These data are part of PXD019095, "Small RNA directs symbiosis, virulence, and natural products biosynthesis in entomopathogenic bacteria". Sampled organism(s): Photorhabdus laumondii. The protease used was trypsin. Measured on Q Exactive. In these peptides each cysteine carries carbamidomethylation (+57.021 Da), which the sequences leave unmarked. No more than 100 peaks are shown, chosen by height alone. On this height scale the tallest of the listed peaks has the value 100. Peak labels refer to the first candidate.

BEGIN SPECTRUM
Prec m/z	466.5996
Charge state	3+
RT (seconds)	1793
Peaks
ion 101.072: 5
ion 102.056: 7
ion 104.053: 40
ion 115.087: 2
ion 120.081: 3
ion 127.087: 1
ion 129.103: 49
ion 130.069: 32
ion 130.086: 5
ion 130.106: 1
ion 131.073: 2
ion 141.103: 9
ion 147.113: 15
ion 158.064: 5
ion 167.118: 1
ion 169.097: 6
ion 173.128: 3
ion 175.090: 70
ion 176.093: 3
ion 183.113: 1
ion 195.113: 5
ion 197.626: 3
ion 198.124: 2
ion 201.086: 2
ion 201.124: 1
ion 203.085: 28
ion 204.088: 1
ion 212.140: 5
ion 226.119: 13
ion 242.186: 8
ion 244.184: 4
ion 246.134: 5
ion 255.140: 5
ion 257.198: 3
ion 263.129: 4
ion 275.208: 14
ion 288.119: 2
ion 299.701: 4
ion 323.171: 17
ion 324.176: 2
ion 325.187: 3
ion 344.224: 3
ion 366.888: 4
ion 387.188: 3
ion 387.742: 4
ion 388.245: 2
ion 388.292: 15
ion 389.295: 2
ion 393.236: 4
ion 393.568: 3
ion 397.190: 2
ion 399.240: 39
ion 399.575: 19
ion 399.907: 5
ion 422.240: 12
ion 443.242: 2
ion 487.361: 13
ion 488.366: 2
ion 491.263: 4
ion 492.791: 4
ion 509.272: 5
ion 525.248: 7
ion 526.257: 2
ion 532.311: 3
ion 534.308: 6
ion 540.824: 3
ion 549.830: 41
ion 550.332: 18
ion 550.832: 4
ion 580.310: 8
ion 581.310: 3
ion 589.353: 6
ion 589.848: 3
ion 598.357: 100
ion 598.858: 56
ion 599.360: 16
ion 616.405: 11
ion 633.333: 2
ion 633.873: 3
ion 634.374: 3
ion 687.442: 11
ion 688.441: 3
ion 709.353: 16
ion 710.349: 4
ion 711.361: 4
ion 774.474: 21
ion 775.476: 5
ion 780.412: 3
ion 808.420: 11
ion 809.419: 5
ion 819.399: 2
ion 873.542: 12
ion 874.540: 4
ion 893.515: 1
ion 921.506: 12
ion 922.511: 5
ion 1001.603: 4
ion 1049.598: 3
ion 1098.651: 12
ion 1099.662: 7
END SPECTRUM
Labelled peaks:
imm Q: 101.072
imm E: 102.056
imm M: 104.053
y1-H2O: 129.103
y1-NH3: 130.086
y1-H2O iso1: 130.106
internal-AP-CO: 141.103
y1: 147.113
internal-PP-CO: 167.118
internal-AP: 169.097
a2: 175.090
a2 iso1: 176.093
internal-PP: 195.113
internal-PQ-CO: 198.124
internal-AE: 201.086
b2: 203.085
b2 iso1: 204.088
internal-PQ: 226.119
internal-LK: 242.186
y4 2+: 244.184
y2-H2O: 257.198
y2: 275.208
internal-SAE: 288.119
y5-H2O 2+: 299.701
internal-PPQ: 323.171
internal-PPQ iso1: 324.176
internal-PQV: 325.187
y6 2+: 344.224
y10 3+: 366.888
internal-VSAE: 387.188
y7 2+: 387.742
y7 2+ iso1: 388.245
y3: 388.292
y3 iso1: 389.295
b4: 397.190
y11 3+: 399.240
y11 3+ iso1: 399.575
y11 3+ iso2: 399.907
internal-PPQV: 422.240
y4: 487.361
y4 iso1: 488.366
y9-NH3 2+: 492.791
internal-PPQVS: 509.272
b5: 525.248
b5 iso1: 526.257
y10-H2O 2+: 540.824
y10 2+: 549.830
y10 2+ iso1: 550.332
y10 2+ iso2: 550.832
internal-PPQVSA: 580.310
internal-PPQVSA iso1: 581.310
y11-H2O 2+: 589.353
y11-H2O 2+ iso1: 589.848
y11 2+: 598.357
y11 2+ iso1: 598.858
y11 2+ iso2: 599.360
y5: 616.405
y12 2+: 633.873
y12 2+ iso1: 634.374
y6: 687.442
y6 iso1: 688.441
y7: 774.474
y7 iso1: 775.476
y8: 873.542
y8 iso1: 874.540
y9: 1001.603
y10: 1098.651
y10 iso1: 1099.662
Matches:
* MAPPQVSAEVLKK 0.99
Modifications: none; Chemical formula: C62H108N16O18S; Intensity explained: 84%; Backbone bonds with an ion: 12 of 12; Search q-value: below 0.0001; Species: Photorhabdus laumondii; Stretches of unproven order: none